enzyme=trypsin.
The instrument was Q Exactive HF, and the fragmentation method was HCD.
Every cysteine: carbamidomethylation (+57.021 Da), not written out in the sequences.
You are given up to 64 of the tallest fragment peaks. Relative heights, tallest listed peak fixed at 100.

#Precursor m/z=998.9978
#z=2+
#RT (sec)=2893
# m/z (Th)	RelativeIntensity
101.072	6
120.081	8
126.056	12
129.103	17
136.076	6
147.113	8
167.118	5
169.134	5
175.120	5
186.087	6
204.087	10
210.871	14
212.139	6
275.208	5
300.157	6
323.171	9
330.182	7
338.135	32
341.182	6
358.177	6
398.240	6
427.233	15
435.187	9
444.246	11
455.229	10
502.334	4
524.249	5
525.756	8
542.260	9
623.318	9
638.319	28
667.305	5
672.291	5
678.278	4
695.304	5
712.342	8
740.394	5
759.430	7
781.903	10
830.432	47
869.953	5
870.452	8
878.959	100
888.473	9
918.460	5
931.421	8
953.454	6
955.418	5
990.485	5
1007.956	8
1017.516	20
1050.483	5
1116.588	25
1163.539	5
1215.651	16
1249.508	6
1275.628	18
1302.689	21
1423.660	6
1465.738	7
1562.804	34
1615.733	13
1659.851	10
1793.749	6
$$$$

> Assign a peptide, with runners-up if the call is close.
1. (pyro)-QEPPPYSVVEEQENLKK [0.99]

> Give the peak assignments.
m/z 878.96: y15++
m/z 830.43: y14++
m/z 1562.80: y13
m/z 338.14: b3
m/z 1116.59: y9
m/z 1302.69: y11
m/z 1017.52: y8
m/z 129.10: y1-H2O
m/z 1215.65: y10
m/z 1659.85: y14
m/z 455.23: int. PPPY
m/z 781.90: y13++
m/z 888.47: y7
m/z 542.26: int. PPPYS
m/z 435.19: b4
m/z 147.11: y1
m/z 870.45: y7-H2O
m/z 759.43: y6
m/z 1465.74: y12
m/z 101.07: Q immonium
m/z 358.18: int. PPY
m/z 136.08: Y immonium
m/z 667.31: a6
m/z 275.21: y2
m/z 695.30: b6
m/z 869.95: y15-H2O++
m/z 990.49: parent-NH3++
m/z 678.28: b6-NH3
m/z 502.33: y4

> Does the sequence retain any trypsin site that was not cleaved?
Missed sites: 1, after K16.

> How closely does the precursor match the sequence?
theoretical_mz=998.9967; error=+1.1 ppm.

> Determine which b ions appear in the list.
b3, b4 and b6.